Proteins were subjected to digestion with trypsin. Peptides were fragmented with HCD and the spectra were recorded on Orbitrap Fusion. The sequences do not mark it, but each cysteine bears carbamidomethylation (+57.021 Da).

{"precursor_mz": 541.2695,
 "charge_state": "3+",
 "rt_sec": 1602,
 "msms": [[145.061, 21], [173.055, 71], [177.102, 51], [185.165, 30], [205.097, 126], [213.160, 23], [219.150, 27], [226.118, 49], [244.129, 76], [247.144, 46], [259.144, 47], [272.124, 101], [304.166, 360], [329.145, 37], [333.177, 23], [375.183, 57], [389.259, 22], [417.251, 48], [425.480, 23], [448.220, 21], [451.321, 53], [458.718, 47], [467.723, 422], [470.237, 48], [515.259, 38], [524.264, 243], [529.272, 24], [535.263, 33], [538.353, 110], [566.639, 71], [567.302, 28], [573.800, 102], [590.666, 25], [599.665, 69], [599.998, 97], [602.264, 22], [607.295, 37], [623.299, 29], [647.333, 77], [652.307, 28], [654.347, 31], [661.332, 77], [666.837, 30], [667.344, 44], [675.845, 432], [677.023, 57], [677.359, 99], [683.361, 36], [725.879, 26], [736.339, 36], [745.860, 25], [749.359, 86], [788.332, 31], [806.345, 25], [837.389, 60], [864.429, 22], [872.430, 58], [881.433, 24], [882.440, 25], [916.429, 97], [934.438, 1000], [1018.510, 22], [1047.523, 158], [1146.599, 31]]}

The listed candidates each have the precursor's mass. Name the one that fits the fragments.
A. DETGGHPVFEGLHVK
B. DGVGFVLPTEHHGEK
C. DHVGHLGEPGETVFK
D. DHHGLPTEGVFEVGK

Option B. Matched b and y fragment ions: 0 for A, 16 for B, 1 for C and 1 for D.

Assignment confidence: confident, 99%
Ion assignments:
145.061	a2
173.055	b2
177.102	GF-CO internal
185.165	VL-CO internal
205.097	GF internal
213.160	VL internal
219.150	FV-CO internal
244.129	a3
247.144	FV internal
272.124	b3
304.166	VGF internal
329.145	b4
333.177	y3
417.251	GFVL internal
458.718	y8-H2O++
467.723	y8++
470.237	y4
515.259	y9-H2O++
524.264	y9++
535.263	precursor-H2O+++
573.800	y10++
607.295	y5
647.333	y11++
666.837	y12-H2O++
667.344	y12-H2O++ iso1
675.845	y12++
736.339	y6
837.389	y7
916.429	y8-H2O
934.438	y8
1047.523	y9
1146.599	y10